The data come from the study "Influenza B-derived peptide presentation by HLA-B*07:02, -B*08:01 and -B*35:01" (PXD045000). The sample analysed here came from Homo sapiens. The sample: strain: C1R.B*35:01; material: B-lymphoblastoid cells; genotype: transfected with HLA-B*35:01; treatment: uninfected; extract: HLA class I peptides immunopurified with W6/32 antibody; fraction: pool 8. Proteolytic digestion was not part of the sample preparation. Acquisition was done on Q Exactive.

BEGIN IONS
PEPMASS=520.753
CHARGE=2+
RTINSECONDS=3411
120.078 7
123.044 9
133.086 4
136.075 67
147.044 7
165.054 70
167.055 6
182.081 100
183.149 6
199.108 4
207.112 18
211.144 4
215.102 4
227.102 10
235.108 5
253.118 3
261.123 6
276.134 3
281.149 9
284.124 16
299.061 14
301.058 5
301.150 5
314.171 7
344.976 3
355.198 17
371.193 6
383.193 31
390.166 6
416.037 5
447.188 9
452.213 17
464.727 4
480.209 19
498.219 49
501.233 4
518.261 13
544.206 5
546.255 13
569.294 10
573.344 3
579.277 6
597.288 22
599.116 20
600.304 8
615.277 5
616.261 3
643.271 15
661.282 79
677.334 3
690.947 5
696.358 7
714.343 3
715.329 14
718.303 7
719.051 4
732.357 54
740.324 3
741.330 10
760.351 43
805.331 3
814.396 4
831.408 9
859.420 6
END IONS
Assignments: 136.075 is immonium Y; 182.081 is y1; 261.123 is b2; 281.149 is y2; 284.124 is int PEG; 314.171 is int VDV; 371.193 is int GVDV; 383.193 is int PEGV; 390.166 is b3; 447.188 is b4; 498.219 is int PEGVD; 518.261 is a5; 546.255 is b5; 597.288 is int PEGVDV; 643.271 is b6-H2O; 661.282 is b6; 732.357 is a7; 760.351 is b7; 859.420 is b8
Shortlist:
* YPEGVDVVY | 99%
Mods: none; Protein match: Prostaglandin reductase 3 (PTGR3, Q8N4Q0); Position in protein: 237-245; Protein's organism: Homo sapiens